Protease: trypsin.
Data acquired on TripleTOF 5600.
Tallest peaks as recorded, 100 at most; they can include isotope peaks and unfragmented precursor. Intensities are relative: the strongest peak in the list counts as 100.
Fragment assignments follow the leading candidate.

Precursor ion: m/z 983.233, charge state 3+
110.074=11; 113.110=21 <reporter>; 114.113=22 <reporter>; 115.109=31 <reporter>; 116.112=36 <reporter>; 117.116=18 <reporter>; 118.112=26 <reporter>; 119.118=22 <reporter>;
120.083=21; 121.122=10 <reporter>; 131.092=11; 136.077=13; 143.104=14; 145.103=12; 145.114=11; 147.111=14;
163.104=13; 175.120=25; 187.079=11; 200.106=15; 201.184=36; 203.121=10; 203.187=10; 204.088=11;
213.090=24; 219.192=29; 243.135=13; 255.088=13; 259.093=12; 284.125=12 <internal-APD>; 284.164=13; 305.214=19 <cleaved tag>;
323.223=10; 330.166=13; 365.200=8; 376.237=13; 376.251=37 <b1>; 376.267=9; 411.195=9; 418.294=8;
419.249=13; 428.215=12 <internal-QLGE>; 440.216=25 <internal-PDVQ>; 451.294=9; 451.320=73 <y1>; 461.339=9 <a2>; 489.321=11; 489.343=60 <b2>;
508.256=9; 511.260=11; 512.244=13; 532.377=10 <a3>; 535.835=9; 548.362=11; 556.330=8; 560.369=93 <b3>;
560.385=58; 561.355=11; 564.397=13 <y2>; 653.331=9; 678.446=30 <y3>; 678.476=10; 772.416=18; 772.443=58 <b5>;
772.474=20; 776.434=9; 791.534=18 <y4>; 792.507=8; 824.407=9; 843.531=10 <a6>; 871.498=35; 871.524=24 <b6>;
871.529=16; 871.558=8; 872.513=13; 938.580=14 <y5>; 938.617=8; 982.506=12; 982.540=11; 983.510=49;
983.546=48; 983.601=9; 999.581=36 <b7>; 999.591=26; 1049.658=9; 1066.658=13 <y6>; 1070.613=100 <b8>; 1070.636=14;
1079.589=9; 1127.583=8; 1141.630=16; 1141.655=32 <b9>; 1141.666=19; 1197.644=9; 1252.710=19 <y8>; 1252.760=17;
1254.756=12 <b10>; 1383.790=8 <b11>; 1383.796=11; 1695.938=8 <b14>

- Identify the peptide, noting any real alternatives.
  (+304.21)-ALAPDVQAALEAQLGEQFINLK(+304.21)
Match confidence: confident
Alternative assignments: none in contention

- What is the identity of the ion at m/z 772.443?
  Peak at m/z 772.443, assigned b5: the first 5 residues (ALAPD), charge 1+.

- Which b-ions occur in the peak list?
  b1, b2, b3, b5, b6, b7, b8, b9, b10, b11 and b14.